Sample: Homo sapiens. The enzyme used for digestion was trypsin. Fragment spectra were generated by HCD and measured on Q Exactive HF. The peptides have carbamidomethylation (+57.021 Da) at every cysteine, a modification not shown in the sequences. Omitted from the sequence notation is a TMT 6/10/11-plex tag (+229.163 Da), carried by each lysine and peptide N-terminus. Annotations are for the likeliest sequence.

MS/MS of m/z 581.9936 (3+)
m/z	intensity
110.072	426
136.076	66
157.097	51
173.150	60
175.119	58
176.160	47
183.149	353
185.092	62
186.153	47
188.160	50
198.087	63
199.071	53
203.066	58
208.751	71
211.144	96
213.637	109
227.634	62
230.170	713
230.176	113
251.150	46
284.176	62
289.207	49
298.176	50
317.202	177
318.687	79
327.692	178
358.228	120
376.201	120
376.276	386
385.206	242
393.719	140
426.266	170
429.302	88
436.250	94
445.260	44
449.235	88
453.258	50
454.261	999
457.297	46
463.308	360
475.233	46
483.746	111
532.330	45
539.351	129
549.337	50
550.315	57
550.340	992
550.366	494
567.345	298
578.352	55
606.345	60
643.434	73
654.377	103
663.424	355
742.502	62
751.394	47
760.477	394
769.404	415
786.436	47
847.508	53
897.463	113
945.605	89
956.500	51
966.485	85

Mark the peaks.
376.276,y1 +K
463.308,y2 +S
550.340,y3 +S
663.424,y4 +L
760.477,y5 +P
847.508,y6 +S
317.202,b1 +S
454.261,b2 +H
227.634,b2^2+
567.345,b3 +I
284.176,b3^2+
654.377,b4 +S
327.692,b4^2+
769.404,b5 +D
385.206,b5^2+
897.463,b6 +Q
449.235,b6^2+
532.330,y3-H2O
436.250,b2-H2O
549.337,b3-H2O
318.687,b4-H2O^2+
751.394,b5-H2O
376.201,b5-H2O^2+
966.485,b7-H2O
483.746,b7-H2O^2+
289.207,a1
426.266,a2
539.351,a3
157.097,int SP-CO
183.149,int PL-CO
185.092,int SP
203.066,int SD
211.144,int PL
251.150,int HI
298.176,int SPL
110.072,imm H
230.170,tag ion

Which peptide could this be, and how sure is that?
SHISDQSPLSSK (confident, 99%)

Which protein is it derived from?
Lamina-associated polypeptide 2, isoform alpha (TMPO, P42166), residues 345 to 356.

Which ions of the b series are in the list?
b1, b2, b3, b4, b5 and b6.

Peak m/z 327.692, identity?
The ion b4^2+ gives the peak at m/z 327.692; it corresponds to the first 4 residues (SHIS), charge 2+.

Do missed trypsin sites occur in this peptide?
None.